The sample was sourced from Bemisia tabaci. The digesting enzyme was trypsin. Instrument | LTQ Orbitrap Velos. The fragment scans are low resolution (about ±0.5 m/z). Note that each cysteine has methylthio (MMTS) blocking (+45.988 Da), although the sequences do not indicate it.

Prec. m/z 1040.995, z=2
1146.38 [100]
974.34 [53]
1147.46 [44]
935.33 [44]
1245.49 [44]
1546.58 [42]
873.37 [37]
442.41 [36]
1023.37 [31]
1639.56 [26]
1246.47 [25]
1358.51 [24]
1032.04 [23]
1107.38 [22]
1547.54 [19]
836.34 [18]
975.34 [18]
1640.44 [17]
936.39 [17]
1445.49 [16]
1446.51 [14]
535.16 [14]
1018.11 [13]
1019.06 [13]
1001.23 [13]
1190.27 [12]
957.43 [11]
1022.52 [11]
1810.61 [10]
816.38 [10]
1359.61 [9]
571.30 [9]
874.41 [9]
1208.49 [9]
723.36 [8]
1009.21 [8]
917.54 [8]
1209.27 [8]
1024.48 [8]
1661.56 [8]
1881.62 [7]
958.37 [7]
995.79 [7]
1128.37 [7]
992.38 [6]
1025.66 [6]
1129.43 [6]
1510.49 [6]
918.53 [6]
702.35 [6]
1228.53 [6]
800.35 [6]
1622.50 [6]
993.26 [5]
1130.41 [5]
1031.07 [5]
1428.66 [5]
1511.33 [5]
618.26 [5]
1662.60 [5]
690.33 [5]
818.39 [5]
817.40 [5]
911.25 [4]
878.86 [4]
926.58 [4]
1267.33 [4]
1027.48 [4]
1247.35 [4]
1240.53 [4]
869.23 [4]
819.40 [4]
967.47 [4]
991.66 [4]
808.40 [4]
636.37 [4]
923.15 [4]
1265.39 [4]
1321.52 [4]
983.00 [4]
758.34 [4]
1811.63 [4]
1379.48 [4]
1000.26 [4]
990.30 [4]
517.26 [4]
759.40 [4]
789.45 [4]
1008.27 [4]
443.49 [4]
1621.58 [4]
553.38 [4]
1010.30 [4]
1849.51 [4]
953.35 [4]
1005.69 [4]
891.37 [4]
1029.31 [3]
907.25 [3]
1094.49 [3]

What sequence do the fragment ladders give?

The precursor is at m/z 1040.995, its charge is 2+, and its neutral mass is 2079.975 Da.

y series from the C-terminal end, starting value H2O + H+ (19.018):
y? 442.41: +423.39 = an unresolved gap
y? 571.30: +128.89 = E
y? 702.35: +131.05 = M
y? 816.38: +114.03 = N
y? 873.37: +56.99 = G
y? 974.34: +100.97 = T
y? 1146.38: +172.04 = a gap that fits A + T, or D + G (order open)
y? 1245.49: +99.11 = V
y? 1358.51: +113.02 = L/I
y? 1445.49: +86.98 = S
y? 1546.58: +101.09 = T
y? 1661.56: +114.98 = D
y? 1810.61: +149.05 = C(+45.99)
y? 1881.62: +71.01 = A
Gap from the last y ion to MH+: 199.36 = a gap that fits A + K/Q (order open)

Here is the b series, read from the N-terminus and starting from a proton (1.007):
b? 535.16: +534.15 = an unresolved gap
b? 836.34: +301.18 = a gap that fits D + W (order open)
b? 935.33: +98.99 = V
b? 1107.38: +172.05 = a gap that fits A + T, or D + G (order open)
b? 1208.49: +101.11 = T
b? 1265.39: +56.90 = G
b? 1379.48: +114.09 = N
b? 1510.49: +131.01 = M
b? 1639.56: +129.07 = E
Spacing between the final b ion and MH+ minus water: 423.41 = an unresolved gap

These steps get as far as [gap 199.36]ACDTSLV[gap 172.05]TGNME[gap 423.39], leaving the gaps open. Each L may be isoleucine.

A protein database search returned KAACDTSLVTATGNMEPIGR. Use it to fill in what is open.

KA weighs 199.132, for the gap of 199.36.
TA weighs 172.085, for the gap of 172.05.
PIGR weighs 423.259, for the gap of 423.39.
Whole peptide: calculated 2079.975 Da, measured 2079.975.

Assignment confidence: very strong
Ions assigned: y4 = 442.41 | y4 13C = 443.49 | b5 = 535.16 | y5 = 571.30 | b6-H2O = 618.26 | y6 = 702.35 | y14++ or b7 = 723.36 | y7 = 816.38 | y7 13C = 817.40 | b8-H2O = 818.39 | b8 = 836.34 | y8 = 873.37 | y8 13C = 874.41 | a9 = 907.25 | b9 = 935.33 | b9 13C = 936.39 | y9-NH3 = 957.43 | y9-NH3 13C = 958.37 | y9 = 974.34 | y9 13C = 975.34 | y10-H2O = 1027.48 | p-H2O++ = 1032.04 | b11 = 1107.38 | y11-H2O = 1128.37 | y11 = 1146.38 | y11 13C = 1147.46 | b12-H2O = 1190.27 | b12 = 1208.49 | y12-NH3 = 1228.53 | y12 = 1245.49 | y12 13C = 1246.47 | b13 = 1265.39 | y13 = 1358.51 | y13 13C = 1359.61 | b14 = 1379.48 | y14-NH3 = 1428.66 | y14 = 1445.49 | y14 13C = 1446.51 | b15 = 1510.49 | b15 13C = 1511.33 | y15 = 1546.58 | y15 13C = 1547.54 | b16-H2O = 1621.58 | b16-NH3 = 1622.50 | b16 = 1639.56 | b16 13C = 1640.44 | y16 = 1661.56 | y16 13C = 1662.60 | y17 = 1810.61 | y17 13C = 1811.63 | y18 = 1881.62